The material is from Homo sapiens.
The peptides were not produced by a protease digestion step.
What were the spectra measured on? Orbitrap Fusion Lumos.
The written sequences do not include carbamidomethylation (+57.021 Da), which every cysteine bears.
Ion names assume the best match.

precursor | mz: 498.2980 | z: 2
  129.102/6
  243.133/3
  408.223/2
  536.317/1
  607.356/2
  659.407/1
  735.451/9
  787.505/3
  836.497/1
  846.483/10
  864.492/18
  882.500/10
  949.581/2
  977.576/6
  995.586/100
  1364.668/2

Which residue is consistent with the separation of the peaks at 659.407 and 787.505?
For a gap of 128.098, the match is lysine (K), with residue mass 128.095.

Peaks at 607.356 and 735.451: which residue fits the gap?
Here the gap is 128.095, a match for lysine (K) with its residue mass of 128.095.

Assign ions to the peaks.
659.407: y6+, 787.505: y7+ +K, 408.223: b4+, 536.317: b5+ +K, 607.356: b6+ +A, 735.451: b7+ +K, 864.492: b8+ +E, 243.133: y2-H2O+, 846.483: b8-H2O+, 836.497: a8+, 995.586: parent+

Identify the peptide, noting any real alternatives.
(-17.03)-QPKAKAKEL
Confidence: high, 99%

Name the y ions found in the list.
y6 and y7.

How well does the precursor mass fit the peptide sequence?
The m/z should be 498.2978 in theory, so the error is +0.3 ppm.

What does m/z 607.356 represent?
m/z 607.356 = b6+; the first 6 residues (QPKAKA), charge 1+.

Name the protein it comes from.
Cytoskeleton-associated protein 5 (CKAP5, Q14008), residues 100 to 108.